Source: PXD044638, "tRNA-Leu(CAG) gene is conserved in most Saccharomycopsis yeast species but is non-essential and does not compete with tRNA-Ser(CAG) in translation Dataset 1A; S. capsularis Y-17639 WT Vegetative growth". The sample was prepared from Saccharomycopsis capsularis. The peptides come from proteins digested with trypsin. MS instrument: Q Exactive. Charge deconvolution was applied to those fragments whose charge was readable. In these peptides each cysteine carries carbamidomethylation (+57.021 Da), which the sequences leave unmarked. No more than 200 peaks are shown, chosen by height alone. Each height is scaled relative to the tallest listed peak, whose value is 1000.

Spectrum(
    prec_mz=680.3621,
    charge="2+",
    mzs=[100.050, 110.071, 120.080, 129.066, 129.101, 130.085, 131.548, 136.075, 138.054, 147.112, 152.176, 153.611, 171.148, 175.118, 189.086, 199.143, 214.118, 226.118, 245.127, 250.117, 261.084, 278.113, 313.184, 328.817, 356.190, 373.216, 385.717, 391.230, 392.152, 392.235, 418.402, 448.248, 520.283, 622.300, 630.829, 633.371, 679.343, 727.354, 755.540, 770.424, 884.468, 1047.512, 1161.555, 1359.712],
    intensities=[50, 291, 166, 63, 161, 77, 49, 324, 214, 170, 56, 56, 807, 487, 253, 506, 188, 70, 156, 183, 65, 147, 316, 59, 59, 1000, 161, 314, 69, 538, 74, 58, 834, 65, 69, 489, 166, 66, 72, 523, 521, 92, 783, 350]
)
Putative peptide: VVNYNHLFPTR (confidence 99%)
Modifications: none | Chemical formula: C63H94N18O16 | Theoretical neutral mass: 1358.7095 Da | Error: +0.1 ppm | Matched intensity: 76% | Backbone bonds with an ion: 9 of 10 | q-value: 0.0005
Annotation:
175.118: y(1)
373.216: y(3)
520.283: y(4)
633.371: y(5)
770.424: y(6)
385.717: y(6)^2
884.468: y(7)
1161.555: y(9)
630.829: y(10)^2
199.143: b(2)
313.184: b(3)
727.354: b(6)
356.190: y(3)-NH3
171.148: a(2)
1359.712: prec
214.118: VN internal
245.127: FP internal
250.117: NY-CO internal
278.113: NY internal
392.152: NYN internal
110.071: H immonium
120.080: F immonium
136.075: Y immonium